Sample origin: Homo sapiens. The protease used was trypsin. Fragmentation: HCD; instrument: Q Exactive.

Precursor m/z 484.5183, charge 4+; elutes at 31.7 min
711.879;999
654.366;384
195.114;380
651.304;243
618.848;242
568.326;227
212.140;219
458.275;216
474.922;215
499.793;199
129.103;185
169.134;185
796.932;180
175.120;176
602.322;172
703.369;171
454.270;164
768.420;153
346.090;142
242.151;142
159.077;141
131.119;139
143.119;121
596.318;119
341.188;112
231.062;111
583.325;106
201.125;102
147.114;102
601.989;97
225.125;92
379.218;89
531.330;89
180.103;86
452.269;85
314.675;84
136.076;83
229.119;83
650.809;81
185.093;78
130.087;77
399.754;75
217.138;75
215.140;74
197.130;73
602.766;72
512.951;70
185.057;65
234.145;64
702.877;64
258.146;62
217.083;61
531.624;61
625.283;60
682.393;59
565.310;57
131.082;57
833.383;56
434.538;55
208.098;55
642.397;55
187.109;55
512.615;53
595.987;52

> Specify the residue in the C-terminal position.
Arginine, R.

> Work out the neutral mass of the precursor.
Take the m/z, subtract 1.00728, multiply what remains by 4, and you get 1934.044 Da.

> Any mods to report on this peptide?
None.

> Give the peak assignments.
175.120 is y1 +R; 458.275 is y4 +PVS; 642.397 is y6 +AI; 399.754 is y7 2+ +R; 499.793 is y9 2+ +AE; 568.326 is y10 2+ +H; 379.218 is y10 3+; 618.848 is y11 2+ +T; 654.366 is y12 2+ +A; 711.879 is y13 2+ +D; 474.922 is y13 3+; 768.420 is y14 2+ +L; 512.615 is y14 3+; 796.932 is y15 2+ +G; 531.624 is y15 3+; 565.310 is y16 3+ +T; 242.151 is b2 +IQ; 702.877 is y13-H2O 2+; 703.369 is y13-NH3 2+; 225.125 is b2-NH3; 131.082 is int(TG-CO); 159.077 is int(TG); 169.134 is int(PV-CO); 187.109 is int(VS); 197.130 is int(PV); 201.125 is int(LD-CO); 229.119 is int(LD); 512.951 is y14 3+ M+1

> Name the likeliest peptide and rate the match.
#1 IQTGLDATHAERAIPVSR - firm, 99%

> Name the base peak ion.
Ion: y13 2+. m/z: 711.879. Corresponds to the last 13 residues (DATHAERAIPVSR), charge 2+.

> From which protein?
Alpha-crystallin A chain (CRYAA, P02489), residues 146 to 163.